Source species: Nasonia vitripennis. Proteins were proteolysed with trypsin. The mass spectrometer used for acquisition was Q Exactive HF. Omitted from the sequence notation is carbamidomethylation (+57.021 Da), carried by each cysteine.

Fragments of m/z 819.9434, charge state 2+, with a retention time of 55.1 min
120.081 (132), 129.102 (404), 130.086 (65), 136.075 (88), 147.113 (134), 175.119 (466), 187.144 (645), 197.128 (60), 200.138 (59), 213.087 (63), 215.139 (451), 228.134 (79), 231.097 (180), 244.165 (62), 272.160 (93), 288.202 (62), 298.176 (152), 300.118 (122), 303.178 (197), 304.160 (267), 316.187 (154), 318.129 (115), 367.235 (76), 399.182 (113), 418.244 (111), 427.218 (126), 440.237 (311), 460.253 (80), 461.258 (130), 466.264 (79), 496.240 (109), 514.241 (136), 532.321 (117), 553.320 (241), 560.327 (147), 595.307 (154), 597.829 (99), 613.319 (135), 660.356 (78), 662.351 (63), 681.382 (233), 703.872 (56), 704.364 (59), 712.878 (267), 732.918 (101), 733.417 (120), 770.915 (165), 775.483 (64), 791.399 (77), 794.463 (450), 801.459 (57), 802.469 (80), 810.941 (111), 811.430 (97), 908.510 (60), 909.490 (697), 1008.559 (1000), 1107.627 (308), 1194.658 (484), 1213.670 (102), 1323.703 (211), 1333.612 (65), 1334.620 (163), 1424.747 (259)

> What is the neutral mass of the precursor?
1637.872 Da, obtained as 2 × (m/z − 1.00728).

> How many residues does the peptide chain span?
It contains 14 residues.

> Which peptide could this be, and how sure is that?
1. TLTESVVDLQLHQR - 99%

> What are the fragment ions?
| m/z | ion |
|---|---|
| 175.12 | y1 |
| 187.14 | a2 |
| 197.13 | b2-H2O |
| 213.09 | int(TE-H2O) |
| 215.14 | b2 |
| 231.10 | int(TE) |
| 298.18 | b3-H2O |
| 300.12 | int(TES-H2O) |
| 303.18 | y2 |
| 316.19 | b3 |
| 318.13 | int(TES) |
| 427.22 | b4-H2O |
| 440.24 | y3 |
| 553.32 | y4 |
| 597.83 | y10^2 |
| 613.32 | b6-H2O |
| 662.35 | y11^2 |
| 681.38 | y5 |
| 703.87 | y12-H2O^2 |
| 704.36 | y12-NH3^2 |
| 712.88 | y12^2 |
| 794.46 | y6 |
| 810.94 | p-H2O^2 |
| 811.43 | p-NH3^2 |
| 909.49 | y7 |
| 1008.56 | y8 |
| 1107.63 | y9 |
| 1194.66 | y10 |
| 1323.70 | y11 |
| 1424.75 | y12 |